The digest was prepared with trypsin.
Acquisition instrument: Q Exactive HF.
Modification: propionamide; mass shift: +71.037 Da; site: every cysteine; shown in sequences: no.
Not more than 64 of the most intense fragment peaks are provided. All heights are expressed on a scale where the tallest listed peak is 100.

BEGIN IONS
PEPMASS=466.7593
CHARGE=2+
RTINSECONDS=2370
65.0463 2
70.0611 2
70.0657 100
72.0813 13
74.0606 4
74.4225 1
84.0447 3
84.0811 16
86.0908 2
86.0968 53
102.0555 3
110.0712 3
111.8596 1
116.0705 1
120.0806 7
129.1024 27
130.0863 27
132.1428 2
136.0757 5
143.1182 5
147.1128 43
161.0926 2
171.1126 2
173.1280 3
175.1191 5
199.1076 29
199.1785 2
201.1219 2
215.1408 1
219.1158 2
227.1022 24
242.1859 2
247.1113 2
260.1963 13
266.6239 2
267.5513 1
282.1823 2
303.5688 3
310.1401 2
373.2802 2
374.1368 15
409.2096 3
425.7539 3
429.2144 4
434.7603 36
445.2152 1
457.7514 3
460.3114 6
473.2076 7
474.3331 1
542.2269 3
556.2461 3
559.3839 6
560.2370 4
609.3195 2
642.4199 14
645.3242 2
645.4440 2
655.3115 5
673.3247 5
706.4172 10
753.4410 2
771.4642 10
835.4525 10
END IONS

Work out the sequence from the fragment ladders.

Neutral mass 931.504 Da (precursor m/z 466.7593, 2+).

We read the y series from the C-terminus, starting from water plus a proton (19.018):
y1 147.1128: +128.0950 = K
y2 260.1963: +113.0835 = L/I
y3 373.2802: +113.0839 = L/I
y4 460.3114: +87.0312 = S
y5 559.3839: +99.0725 = V
y6 706.4172: +147.0333 = M(+15.99)
y7 835.4525: +129.0353 = E
How far from the last y ion to MH+? 97.06 = P

b ladder from the N-terminus, baseline proton = 1.007:
b2 227.1022: +226.0949 = perhaps E + P (order unknown)
b3 374.1368: +147.0346 = M(+15.99)
b4 473.2076: +99.0708 = V
b5 560.2370: +87.0294 = S
b6 673.3247: +113.0877 = L/I
MH+ minus water minus the last b ion: 241.18 = perhaps K + L/I (order unknown)

Matched to PEM(ox)VSLLK, 931.505 Da calc. Telling L from I takes more than these masses.

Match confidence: confident, 99%
Fragment matches: P immonium 70.07 | L/I immonium 86.10 | y1 147.11 | precursor-CH4SO^2 434.76 | a2 199.11 | y1-H2O 129.10 | y1-NH3 130.09 | b2 227.10 | K-NH3 immonium 84.08 | b3 374.14 | y6-CH4SO 642.42 | V immonium 72.08 | y2 260.20 | y7-CH4SO 771.46 | y6 706.42 | y7 835.45 | b4 473.21 | y5 559.38 | y4 460.31 | b6-H2O 655.31 | b6 673.32 | b5 560.24 | E-H2O immonium 84.04 | b5-H2O 542.23 | int. SL-CO 173.13 | E immonium 102.06 | b4-CH4SO 409.21 | precursor-H2O^2 457.75 | a6 645.32 | y3 373.28 | int. M(ox)V 247.11 | b6-CH4SO 609.32 | int. M(ox)V-CO 219.12 | y2-H2O 242.19 | int. SL 201.12 | b3-CH4SO 310.14